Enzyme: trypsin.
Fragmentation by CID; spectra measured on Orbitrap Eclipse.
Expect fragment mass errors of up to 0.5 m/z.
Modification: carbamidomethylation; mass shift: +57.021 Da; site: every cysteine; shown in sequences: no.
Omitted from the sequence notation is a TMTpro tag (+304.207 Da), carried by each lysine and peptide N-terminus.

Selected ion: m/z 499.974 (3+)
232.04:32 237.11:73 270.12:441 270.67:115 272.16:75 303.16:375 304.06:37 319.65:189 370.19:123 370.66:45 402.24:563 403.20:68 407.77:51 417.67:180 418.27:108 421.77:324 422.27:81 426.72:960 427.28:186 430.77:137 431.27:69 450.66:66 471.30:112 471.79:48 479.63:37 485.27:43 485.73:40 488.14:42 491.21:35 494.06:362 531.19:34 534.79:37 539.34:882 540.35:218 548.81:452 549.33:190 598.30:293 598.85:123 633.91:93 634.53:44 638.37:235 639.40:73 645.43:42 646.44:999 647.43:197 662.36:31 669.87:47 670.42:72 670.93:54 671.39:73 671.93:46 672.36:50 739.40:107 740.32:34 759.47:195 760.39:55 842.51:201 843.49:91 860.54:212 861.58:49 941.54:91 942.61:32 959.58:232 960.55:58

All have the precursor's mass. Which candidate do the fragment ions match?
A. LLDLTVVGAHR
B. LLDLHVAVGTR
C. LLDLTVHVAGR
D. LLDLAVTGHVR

C, LLDLTVHVAGR. Totals of matched b and y ions: 15 for A, 9 for B, 20 for C and 9 for D.

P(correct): 99%
Fragment assignments: y(2) 232.04, y(3) 303.16, y(4) 402.24, y(5) 539.34, y(5) 2+ 270.12, y(6) 638.37, y(6) 2+ 319.65, y(7) 739.40, y(7) 2+ 370.19, y(8) 2+ 426.72, b(1) 418.27, b(3) 646.44, b(4) 759.47, b(5) 860.54, b(5) 2+ 430.77, b(6) 959.58, b(7) 2+ 548.81, b(8) 2+ 598.30, b(9) 2+ 633.91, b(10) 2+ 662.36, b(5)-H2O 842.51, b(5)-H2O 2+ 421.77, b(6)-H2O 2+ 471.30, prec-H2O 3+ 494.06, y(4) isotope 403.20, y(5) isotope 540.35, y(6) isotope 639.40, b(3) isotope 647.43, y(7) isotope 740.32, b(4) isotope 760.39, b(5)-H2O isotope 843.49, b(5) isotope 861.58, b(6) isotope 960.55